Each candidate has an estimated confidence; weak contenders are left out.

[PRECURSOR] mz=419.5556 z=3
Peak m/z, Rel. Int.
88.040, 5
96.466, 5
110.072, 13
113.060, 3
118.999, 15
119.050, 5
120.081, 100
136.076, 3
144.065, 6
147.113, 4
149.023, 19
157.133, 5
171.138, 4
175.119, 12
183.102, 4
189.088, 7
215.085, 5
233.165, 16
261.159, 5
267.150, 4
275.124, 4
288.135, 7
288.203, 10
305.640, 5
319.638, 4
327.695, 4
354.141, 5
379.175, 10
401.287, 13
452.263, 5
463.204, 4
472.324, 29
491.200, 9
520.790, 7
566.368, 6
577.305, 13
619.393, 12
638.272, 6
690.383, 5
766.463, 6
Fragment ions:
mz,ion
120.081,Imm-F
472.324,y4
110.072,Imm-H
401.287,y3
175.119,y1
619.393,y5
288.203,y2
491.200,b4
189.088,a2
520.790,y8²⁺
638.272,b5
766.463,y6
452.263,y7²⁺
354.141,b3
88.040,a1
463.204,a4
319.638,b5²⁺
275.124,HH internal
Match: DTHHFFALLR - 99%
PTMs: none
Monoisotopic mass: 1255.6462 Da
Mass error: -1.0 ppm
Matched intensity: 62%
Bonds covered: 8 of 9
Neutral mass: 1255.645 Da
Residues the ladder does not order: D1-T2

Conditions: The study's record names Caenorhabditis briggsae and Pristionchus pacificus. Conditions of this sample: material: whole animals (gravid adults); genotype: wild type; treatment: IgG control (rabbit IgG); time: adult; extract: immunoprecipitation. Enzyme: trypsin. Fragmentation: HCD; instrument: Q Exactive Plus.